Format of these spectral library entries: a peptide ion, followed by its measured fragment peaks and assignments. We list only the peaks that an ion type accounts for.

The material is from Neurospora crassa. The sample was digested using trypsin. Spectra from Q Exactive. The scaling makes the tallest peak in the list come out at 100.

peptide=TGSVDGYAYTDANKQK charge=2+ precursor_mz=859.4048
(129.1020; 50) = y1-H2O
(131.0820; 8) = a2
(136.0760; 16) = immonium Y
(147.1130; 26) = y1
(159.0770; 53) = b2
(218.1150; 9) = a3
(228.0980; 100) = b3-H2O
(243.1470; 14) = internal-NK
(246.1100; 60) = b3
(257.1610; 10) = y2-H2O
(258.1450; 15) = y2-NH3
(272.1230; 10) = internal-VDG
(275.1720; 13) = y2
(327.1670; 31) = b4-H2O
(336.1190; 12) = internal-DGY
(403.2670; 15) = y3
(517.3120; 14) = y4
(588.3450; 35) = y5
(662.2740; 9) = b7-H2O
(703.3750; 14) = y6
(733.3080; 9) = b8-H2O
(804.4140; 32) = y7
(967.4770; 36) = y8
(1021.4840; 9) = y9-NH3
(1038.5190; 66) = y9
(1258.5990; 11) = y11
(1373.6200; 15) = y12
Probability correct: 0.99